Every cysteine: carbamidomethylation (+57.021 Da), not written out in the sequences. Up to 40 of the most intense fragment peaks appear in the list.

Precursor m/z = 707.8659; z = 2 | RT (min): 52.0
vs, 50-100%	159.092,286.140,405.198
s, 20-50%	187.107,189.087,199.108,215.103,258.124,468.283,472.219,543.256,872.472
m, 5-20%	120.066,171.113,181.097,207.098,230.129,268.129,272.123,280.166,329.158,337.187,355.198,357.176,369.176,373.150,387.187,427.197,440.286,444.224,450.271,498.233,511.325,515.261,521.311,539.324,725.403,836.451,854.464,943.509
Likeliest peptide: DVAWAPSIGLPTST (confidence 0.99)
Calculated mass: 1413.7140 Da; Mass error: +2.3 ppm; Intensity explained: 81%; Backbone bonds with an ion: 7 of 13; Order not fixed by the main ion series: D1-V2, P6-L10, P11-T12
Peak labels:
ion	m/z
y1	120.07
y2	207.10
y4	405.20
y9	872.47
y10	943.51
b2	215.10
b3	286.14
b4	472.22
b5	543.26
y2-H2O	189.09
y4-H2O	387.19
y9-H2O	854.46
b3-H2O	268.13
a2	187.11
a4	444.22
a5	515.26
int. VA	171.11
int. PT-H2O	181.10
int. PT	199.11
int. AW-CO	230.13
int. AW	258.12
int. AWA	329.16
int. PSIG	355.20
int. PSIGL	468.28
W immonium	159.09

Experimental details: Sample origin: Homo sapiens. The experiment used HCD for fragmentation.